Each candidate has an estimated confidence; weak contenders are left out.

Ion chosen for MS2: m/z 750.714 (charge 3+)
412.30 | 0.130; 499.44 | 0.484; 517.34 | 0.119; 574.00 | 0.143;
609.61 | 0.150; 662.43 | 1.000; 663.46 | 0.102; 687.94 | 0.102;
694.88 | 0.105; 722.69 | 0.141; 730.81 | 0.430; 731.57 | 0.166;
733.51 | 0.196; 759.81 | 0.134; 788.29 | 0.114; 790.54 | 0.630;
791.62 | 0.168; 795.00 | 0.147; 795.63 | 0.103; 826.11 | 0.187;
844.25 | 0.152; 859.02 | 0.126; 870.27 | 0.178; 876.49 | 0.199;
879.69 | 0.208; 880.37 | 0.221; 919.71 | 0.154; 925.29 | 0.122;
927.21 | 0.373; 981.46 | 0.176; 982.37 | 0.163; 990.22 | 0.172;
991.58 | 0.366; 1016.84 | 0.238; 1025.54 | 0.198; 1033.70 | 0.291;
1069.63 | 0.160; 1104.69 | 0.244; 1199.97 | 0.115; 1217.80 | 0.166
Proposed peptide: SLAFDTIQDILNEGAYSNLR(+10)
Confidence: 0.99
Other candidates: n/a
PTMs: a heavy SILAC label on R20; Elemental formula: C92[13C]6H154N22[15N]4O34; Explained intensity: 67%; Bonds covered: 13 of 19; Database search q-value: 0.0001; Protein match: 16S rRNA (cytosine(967)-C(5))-methyltransferase (NWMN_1127, A0A0H3KCD6); Protein positions: 7-26
Fragment assignments: 412.30 (y3 +NLR(+10)), 499.44 (y4 +S), 662.43 (y5 +Y), 733.51 (y6 +A), 790.54 (y7 +G), 919.71 (y8 +E), 574.00 (y10(2+) +LN), 687.94 (y12(2+) +DI), 859.02 (y15(2+) +TIQ), 990.22 (y17(2+) +FD), 1025.54 (y18(2+) +A), 991.58 (b9), 1104.69 (b10 +I), 1217.80 (b11 +L), 609.61 (b11(2+)), 730.81 (b13(2+) +NE), 759.81 (b14(2+) +G), 795.00 (b15(2+) +A), 517.34 (y9(2+) or b5-17), 876.49 (b8 or b16(2+)), 1033.70 (y9 or b19(2+)), 663.46 (y5 iso1), 791.62 (y7 iso1)

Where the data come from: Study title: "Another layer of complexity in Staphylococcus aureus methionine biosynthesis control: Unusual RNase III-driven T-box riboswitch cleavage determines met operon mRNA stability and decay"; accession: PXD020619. The origin of the sample is Staphylococcus aureus subsp. aureus str. Newman. Conditions of this sample: strain: Newman; material: cells; medium: chemically defined medium without methionine; treatment: methionine addition after methionine deprivation; dose: 10 mM methionine. The peptides result from digestion with trypsin. Fragment masses are of low resolution, good to about 0.5 m/z.